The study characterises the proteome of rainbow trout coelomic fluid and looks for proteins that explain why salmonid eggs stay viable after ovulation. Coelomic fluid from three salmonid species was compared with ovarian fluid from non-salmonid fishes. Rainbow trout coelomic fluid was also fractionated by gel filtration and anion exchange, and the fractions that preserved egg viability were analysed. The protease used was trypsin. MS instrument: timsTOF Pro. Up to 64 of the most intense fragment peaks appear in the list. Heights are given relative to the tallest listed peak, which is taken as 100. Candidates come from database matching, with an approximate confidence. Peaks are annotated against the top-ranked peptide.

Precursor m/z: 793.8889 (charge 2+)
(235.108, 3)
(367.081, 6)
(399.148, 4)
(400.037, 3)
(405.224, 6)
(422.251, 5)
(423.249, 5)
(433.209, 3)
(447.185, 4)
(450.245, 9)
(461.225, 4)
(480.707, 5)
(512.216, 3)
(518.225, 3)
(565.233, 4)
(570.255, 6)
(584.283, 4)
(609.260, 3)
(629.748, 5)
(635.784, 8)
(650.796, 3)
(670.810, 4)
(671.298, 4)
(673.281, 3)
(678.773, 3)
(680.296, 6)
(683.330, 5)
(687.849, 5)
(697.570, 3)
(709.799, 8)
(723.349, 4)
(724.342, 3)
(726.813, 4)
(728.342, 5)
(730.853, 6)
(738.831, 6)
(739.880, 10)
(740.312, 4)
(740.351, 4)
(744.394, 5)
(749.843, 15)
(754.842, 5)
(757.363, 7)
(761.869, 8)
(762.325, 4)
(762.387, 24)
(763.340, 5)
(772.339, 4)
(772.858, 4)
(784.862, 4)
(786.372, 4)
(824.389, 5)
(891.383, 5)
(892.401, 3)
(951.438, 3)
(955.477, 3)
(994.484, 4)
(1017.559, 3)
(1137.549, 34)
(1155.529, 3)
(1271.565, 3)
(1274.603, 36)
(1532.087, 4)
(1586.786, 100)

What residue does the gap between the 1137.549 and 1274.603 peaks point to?
A residue mass of 137.059, that of histidine (H), matches the observed gap of 137.054.

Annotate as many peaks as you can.
1137.549 y11 | 1274.603 y12 | 450.245 b4 | 723.349 b7 | 824.389 b8 | 461.225 b9++ | 1155.529 b11 | 635.784 b12++ | 671.298 b13++ | 422.251 a4 | 1586.786 p | 433.209 internal TPAY | 447.185 internal PAYD | 518.225 internal PAYDA

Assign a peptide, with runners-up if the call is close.
VNVHGSETPAYDAVK, probability 90%

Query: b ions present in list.
b4, b7, b8, b9, b11, b12 and b13.

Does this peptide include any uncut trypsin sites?
The peptide contains none.

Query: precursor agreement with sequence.
The error is -6.5 ppm relative to the theoretical m/z of 793.8941.